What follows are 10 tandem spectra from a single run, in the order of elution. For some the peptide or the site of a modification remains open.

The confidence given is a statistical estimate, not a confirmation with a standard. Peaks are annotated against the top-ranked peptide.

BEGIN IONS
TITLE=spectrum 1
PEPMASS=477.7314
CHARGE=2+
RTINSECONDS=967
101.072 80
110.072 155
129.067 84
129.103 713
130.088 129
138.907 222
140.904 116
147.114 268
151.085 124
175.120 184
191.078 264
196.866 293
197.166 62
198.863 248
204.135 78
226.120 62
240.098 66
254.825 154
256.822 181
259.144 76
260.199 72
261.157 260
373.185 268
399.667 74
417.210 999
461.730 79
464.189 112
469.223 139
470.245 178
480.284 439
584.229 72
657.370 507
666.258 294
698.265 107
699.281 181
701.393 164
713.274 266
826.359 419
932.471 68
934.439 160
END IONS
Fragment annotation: {"147.114": "y(1)", "204.135": "y(2)", "584.229": "y(5)", "713.274": "y(6)", "826.359": "y(7)", "129.103": "y(1)-18", "130.088": "y(1)-17", "469.223": "precursor-17^2"}
Best match: KLEENDGK and a sodium ion in place of a proton (+21.982 Da), position not fixed by the fragments 90%

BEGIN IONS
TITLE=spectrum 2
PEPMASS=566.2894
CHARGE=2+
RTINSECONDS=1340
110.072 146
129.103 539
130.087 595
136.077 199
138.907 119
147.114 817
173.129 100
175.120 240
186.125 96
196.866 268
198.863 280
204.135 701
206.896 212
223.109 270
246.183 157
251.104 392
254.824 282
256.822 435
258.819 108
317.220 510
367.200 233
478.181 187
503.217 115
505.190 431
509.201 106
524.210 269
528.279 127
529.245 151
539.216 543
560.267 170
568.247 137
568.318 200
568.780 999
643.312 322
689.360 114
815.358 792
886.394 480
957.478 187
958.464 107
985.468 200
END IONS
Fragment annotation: {"147.114": "y(1)", "246.183": "y(2)", "317.220": "y(3)", "528.279": "b(4)", "643.312": "b(5)", "815.358": "b(7)", "886.394": "b(8)", "985.468": "b(9)", "129.103": "y(1)-18", "130.087": "y(1)-17"}
Best match: RLEEN[+0.9840]GDAVK 98%

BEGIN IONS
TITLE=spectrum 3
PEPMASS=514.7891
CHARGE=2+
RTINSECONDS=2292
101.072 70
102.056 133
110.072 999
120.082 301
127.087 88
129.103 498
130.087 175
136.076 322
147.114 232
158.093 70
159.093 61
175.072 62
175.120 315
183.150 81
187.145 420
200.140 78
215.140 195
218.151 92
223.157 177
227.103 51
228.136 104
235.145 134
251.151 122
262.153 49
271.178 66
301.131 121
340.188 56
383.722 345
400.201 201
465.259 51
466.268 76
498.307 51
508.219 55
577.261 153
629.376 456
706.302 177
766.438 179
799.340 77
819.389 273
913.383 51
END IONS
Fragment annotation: {"175.120": "y(1)", "629.376": "y(6)", "766.438": "y(7)", "383.722": "y(7)^2", "465.259": "y(8)^2", "400.201": "b(3)", "158.093": "y(1)-17", "271.178": "y(2)-17", "235.145": "a(2)", "223.157": "int. HI-28", "251.151": "int. HI", "301.131": "int. YH", "110.072": "imm H", "136.076": "imm Y"}
Best match: VYHIGNGIR 98%

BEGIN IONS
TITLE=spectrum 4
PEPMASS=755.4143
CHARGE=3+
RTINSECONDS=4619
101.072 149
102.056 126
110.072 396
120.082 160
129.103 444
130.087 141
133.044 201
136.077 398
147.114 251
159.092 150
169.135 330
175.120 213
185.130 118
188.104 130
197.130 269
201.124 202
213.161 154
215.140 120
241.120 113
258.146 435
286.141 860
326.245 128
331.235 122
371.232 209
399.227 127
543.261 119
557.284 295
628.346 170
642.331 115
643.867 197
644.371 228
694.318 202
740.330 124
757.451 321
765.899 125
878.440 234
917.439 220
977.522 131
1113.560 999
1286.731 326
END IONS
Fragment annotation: {"175.120": "y(1)", "1286.731": "y(12)", "643.867": "y(12)^2", "694.318": "b(6)", "878.440": "b(8)", "977.522": "b(9)", "557.284": "b(11)-18^2", "101.072": "imm Q", "102.056": "imm E", "110.072": "imm H", "136.077": "imm Y", "644.371": "y(12)^2 13C"}
Best match: HAQDLELAVPGTYQAGKPVIR isolated at M+1 50%

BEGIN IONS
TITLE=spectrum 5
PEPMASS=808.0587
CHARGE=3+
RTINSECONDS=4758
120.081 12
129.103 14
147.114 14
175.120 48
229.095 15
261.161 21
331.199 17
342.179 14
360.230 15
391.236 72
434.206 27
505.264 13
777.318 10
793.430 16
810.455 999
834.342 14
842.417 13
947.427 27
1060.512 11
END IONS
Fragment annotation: {"147.114": "y(1)", "505.264": "y(5)", "777.318": "b(6)", "834.342": "b(7)", "947.427": "b(8)", "1060.512": "b(9)", "129.103": "y(1)-18", "120.081": "imm F"}
Best match: NDREFN[+0.9840]GIIAQTTNDNITEAGK 70%; alternatively N[+0.9840]DREFNGIIAQTTNDNITEAGK 15%

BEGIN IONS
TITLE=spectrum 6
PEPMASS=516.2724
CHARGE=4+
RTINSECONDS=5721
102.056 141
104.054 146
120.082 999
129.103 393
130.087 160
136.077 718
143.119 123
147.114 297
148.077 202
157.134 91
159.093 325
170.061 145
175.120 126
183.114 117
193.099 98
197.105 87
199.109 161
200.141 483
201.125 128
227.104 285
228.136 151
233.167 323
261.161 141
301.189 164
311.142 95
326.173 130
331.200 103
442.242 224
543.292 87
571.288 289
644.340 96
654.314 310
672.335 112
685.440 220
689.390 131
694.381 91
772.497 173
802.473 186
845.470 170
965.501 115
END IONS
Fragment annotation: {"147.114": "y(1)", "965.501": "y(8)", "442.242": "b(4)", "571.288": "b(5)", "672.335": "b(6)", "129.103": "y(1)-18", "130.087": "y(1)-17", "197.105": "b(2)-17", "543.292": "a(5)", "644.340": "a(6)", "326.173": "int. PEV", "102.056": "imm E", "120.082": "imm F"}
Best match: GRLDETPEVVDFADKLEK isolated at M+1 90%

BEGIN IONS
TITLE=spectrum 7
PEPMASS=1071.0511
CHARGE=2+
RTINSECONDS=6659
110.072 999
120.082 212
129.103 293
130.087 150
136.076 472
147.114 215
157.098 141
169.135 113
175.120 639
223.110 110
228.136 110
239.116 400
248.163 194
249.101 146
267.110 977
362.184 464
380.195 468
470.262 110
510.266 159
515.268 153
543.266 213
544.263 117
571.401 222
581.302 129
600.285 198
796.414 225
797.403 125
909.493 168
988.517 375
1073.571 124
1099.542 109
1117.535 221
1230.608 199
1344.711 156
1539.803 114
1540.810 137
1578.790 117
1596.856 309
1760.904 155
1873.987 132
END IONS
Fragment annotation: {"147.114": "y(1)", "248.163": "y(2)", "510.266": "y(4)", "581.302": "y(5)", "1117.535": "y(11)", "1230.608": "y(12)", "1539.803": "y(15)", "1596.856": "y(16)", "267.110": "b(2)", "380.195": "b(3)", "543.266": "b(4)", "600.285": "b(5)", "796.414": "b(7)", "909.493": "b(8)", "129.103": "y(1)-18", "130.087": "y(1)-17", "797.403": "y(7)-18", "1578.790": "y(16)-18", "249.101": "b(2)-18", "362.184": "b(3)-18", "1540.810": "b(15)-18", "239.116": "a(2)", "515.268": "a(4)", "110.072": "imm H", "120.082": "imm F", "136.076": "imm Y"}
Best match: HELYGPVILSTGGYAADFTK isolated at M+2 99%

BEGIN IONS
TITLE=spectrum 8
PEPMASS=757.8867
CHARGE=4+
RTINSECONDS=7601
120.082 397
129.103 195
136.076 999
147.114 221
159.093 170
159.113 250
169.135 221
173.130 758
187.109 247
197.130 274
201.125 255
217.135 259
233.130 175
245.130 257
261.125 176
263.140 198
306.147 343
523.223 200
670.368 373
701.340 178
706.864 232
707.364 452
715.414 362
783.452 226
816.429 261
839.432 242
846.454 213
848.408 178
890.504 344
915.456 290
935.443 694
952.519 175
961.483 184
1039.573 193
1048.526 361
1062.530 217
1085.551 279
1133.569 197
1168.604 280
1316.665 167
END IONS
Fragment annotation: {"670.368": "y(6)", "783.452": "y(7)", "1039.573": "y(9)", "915.456": "y(15)^2", "201.125": "b(2)", "1085.551": "b(10)", "173.130": "a(2)", "136.076": "imm Y", "159.093": "imm W"}
Best match: SLGEVLKDNELPYSEWQQQISALHSR isolated at M+1 55%

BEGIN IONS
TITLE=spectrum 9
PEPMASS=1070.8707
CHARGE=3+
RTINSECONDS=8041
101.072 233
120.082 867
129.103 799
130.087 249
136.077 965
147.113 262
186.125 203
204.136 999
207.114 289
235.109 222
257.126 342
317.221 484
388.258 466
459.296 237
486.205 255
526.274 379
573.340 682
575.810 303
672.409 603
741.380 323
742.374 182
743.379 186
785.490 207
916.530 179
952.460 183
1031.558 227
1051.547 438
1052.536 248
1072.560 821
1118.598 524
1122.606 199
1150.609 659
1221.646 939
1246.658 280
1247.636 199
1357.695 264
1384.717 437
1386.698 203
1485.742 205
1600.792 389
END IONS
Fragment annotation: {"147.113": "y(1)", "204.136": "y(2)", "317.221": "y(3)", "388.258": "y(4)", "459.296": "y(5)", "573.340": "y(6)", "672.409": "y(7)", "785.490": "y(8)", "916.530": "y(9)", "1031.558": "y(10)", "1118.598": "y(11)", "1246.658": "y(12)", "129.103": "y(1)-18", "130.087": "y(1)-17", "186.125": "y(2)-18", "1357.695": "y(13)-17", "207.114": "int. AY-28", "235.109": "int. AY", "257.126": "int. QQ", "101.072": "imm Q", "120.082": "imm F", "136.077": "imm Y"}
Best match: LC[+57.0215]AE[+14.0157]VRPNVVAYTDSFQQSDMIVNAAIGK 60%; alternatively LC[+57.0215]AEVRPNVVAYTD[+14.0157]SFQQSDMIVNAAIGK 15%; alternatively LC[+57.0215]AEVR[+14.0157]PNVVAYTDSFQQSDMIVNAAIGK 10%

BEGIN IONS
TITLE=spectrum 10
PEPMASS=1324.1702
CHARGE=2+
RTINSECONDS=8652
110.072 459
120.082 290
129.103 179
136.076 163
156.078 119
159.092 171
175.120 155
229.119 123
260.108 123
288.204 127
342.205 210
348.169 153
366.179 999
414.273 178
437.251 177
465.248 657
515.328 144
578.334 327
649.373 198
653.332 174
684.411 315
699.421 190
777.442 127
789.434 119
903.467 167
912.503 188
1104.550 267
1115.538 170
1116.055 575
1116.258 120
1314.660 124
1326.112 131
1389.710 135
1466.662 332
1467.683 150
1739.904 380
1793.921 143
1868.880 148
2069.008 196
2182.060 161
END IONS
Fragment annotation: {"653.332": "y(6)", "903.467": "y(8)", "1868.880": "y(17)", "229.119": "b(2)", "366.179": "b(3)", "465.248": "b(4)", "578.334": "b(5)", "649.373": "b(6)", "777.442": "b(8)", "129.103": "y(1)-18", "348.169": "b(3)-18", "437.251": "a(4)", "1314.660": "precursor-17^2", "110.072": "imm H", "120.082": "imm F"}
Best match: IDHVIAGAAGNFLSDFNHLSSNAFK isolated at M+2 85%

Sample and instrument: Sample origin: Candida albicans. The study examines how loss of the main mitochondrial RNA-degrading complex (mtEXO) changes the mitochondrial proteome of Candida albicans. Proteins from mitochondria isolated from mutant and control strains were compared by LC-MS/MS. Sample conditions: material: isolated mitochondria; extract: FASP trypsin digest. Digestion of the proteins employed trypsin. Spectra were acquired by HCD fragmentation; the instrument was LTQ Orbitrap Elite.